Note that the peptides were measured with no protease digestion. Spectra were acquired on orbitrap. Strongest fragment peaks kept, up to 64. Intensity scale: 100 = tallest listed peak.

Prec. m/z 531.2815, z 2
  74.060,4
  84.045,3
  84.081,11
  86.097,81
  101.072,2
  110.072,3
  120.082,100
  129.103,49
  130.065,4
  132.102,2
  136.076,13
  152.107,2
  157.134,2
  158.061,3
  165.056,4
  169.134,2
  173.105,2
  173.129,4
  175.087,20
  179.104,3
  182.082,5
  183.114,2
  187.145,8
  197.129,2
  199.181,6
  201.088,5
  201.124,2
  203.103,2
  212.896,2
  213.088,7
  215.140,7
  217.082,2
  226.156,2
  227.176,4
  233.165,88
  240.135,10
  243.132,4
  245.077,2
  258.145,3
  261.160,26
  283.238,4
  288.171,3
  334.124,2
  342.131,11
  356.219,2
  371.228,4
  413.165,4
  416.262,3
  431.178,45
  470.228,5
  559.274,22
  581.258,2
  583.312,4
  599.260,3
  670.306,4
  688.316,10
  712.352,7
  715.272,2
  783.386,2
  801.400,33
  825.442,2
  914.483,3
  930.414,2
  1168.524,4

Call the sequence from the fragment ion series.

Precursor: m/z 531.2815; charge: 2+; neutral mass: 1060.548 Da.

The y ladder begins at 19.018 (water plus a proton) and is read from the C-terminus:
y? 334.124: +315.106 = a gap, perhaps E + W
y? 431.178: +97.054 = P
y? 559.274: +128.096 = K
y? 688.316: +129.042 = E
y? 801.400: +113.084 = L/I
y? 914.483: +113.083 = L/I
From the end of the y ladder to the whole peptide (MH+): 147.07 = F

Combined: FLLEKP[gap 315.106]. These steps give only the mass of each gap. Read L as L or I.

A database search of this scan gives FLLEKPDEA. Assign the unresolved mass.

- DEA: calculated 315.107, observed 315.106
The whole peptide comes to 1060.544 Da, against 1060.548 measured.

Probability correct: 99%
Identified fragments:
  84.05 immonium E-18
  84.08 immonium K-17
  86.10 immonium L/I
  120.08 immonium F
  199.18 internal LL-28
  201.09 y2-18
  213.09 internal PD
  215.14 internal LE-28
  217.08 internal DE-28
  226.16 internal KP
  227.18 internal LL
  233.17 a2
  240.14 internal EK-18
  243.13 internal LE
  245.08 internal DE
  258.15 internal EK
  261.16 b2
  334.12 y3
  342.13 internal PDE
  356.22 internal LLE
  371.23 internal LEK
  413.17 y4-18
  431.18 y4
  470.23 internal EKPD
  559.27 y5
  670.31 y6-18
  688.32 y6
  783.39 y7-18
  801.40 y7
  914.48 y8